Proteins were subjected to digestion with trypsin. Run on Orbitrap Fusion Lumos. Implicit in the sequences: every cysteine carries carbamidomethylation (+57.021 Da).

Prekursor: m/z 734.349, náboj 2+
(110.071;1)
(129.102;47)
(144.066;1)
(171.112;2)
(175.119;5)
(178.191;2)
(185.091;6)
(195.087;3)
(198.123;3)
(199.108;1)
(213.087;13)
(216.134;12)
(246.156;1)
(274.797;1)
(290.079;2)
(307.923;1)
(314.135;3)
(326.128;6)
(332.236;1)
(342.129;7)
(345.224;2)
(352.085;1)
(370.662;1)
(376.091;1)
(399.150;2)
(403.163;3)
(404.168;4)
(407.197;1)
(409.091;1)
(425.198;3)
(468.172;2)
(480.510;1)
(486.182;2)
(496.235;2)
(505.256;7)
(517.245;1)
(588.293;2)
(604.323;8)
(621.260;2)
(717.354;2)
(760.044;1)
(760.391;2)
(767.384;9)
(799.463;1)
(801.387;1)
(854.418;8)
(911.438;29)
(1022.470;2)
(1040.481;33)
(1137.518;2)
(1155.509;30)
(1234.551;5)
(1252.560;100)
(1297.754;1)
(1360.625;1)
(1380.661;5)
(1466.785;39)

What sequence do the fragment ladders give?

Precursor m/z = 734.349, charge = 2+, neutral mass = 1466.683 Da.

With water plus a proton (19.018) as the starting point, the y ladder from the C-terminus reads:
y1 175.119: +156.101 = R
y2 246.156: +71.037 = A
y3 345.224: +99.068 = V
y4 505.256: +160.032 = C(+57.02)
y5 604.323: +99.067 = V
y6 767.384: +163.061 = Y
y7 854.418: +87.034 = S
y8 911.438: +57.020 = G
y9 1040.481: +129.043 = E
y10 1155.509: +115.028 = D
y11 1252.560: +97.051 = P
y12 1380.661: +128.101 = K
From the final y ion to the full peptide (MH+): 87.03 = S

We match the spectrum to SKPDEGSYVCVAR, calculated mass 1466.682 Da.

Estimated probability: 99%
Identified fragments:
internal VA: 171.112
y1: 175.119
internal PD-CO: 185.091
b2-H2O: 198.123
b2-NH3: 199.108
internal PD: 213.087
b2: 216.134
y2: 246.156
internal PDE: 342.129
y3: 345.224
internal PDEG: 399.150
internal PDEGS: 486.182
y4: 505.256
y5: 604.323
y6: 767.384
y7: 854.418
y8: 911.438
y9-H2O: 1022.470
y9: 1040.481
y10: 1155.509
y11-H2O: 1234.551
y11: 1252.560
y12: 1380.661